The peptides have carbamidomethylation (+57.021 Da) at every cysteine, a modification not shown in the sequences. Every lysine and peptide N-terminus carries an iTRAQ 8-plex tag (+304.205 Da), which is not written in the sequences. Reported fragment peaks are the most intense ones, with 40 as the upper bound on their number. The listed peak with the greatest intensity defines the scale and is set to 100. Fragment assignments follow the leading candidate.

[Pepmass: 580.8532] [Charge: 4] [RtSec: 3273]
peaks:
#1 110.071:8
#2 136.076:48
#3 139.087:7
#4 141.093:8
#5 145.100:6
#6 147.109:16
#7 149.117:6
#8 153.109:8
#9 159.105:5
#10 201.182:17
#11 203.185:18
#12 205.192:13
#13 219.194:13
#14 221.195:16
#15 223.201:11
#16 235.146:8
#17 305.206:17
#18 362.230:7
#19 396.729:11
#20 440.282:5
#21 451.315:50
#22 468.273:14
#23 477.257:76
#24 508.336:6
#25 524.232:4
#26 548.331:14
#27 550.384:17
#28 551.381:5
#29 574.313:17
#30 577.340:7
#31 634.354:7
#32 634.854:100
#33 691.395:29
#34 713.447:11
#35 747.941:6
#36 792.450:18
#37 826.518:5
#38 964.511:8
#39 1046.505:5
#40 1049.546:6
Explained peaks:
b6^2: 634.854
b2: 477.257
y1: 451.315
Imm-Y: 136.076
b7^2: 691.395
int. DPFK: 792.450
y2: 550.384
b3: 574.313
int. KD: 548.331
y3: 713.447
b1: 362.230
b5^2: 577.340
b8^2: 747.941
y4: 826.518
Match: GDPFKDIILYVK
Posterior probability: 99%
Modified residues: only the fixed ones; Formula: C89[13C]21H178N23[15N]3O27; Calculated mass: 2319.3970 Da; Intensity explained: 62%; Measured neutral mass: 2319.384 Da; Stretches of unproven order: F4-K5

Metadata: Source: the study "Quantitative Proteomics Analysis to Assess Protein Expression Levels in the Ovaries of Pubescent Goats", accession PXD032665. Taxon: Capra hircus. Sample details: strain: Anhui white goat; material: ovary; itraq mix: prepubertal and pubertal ovaries. The digestion used trypsin. MS used: Q Exactive HF.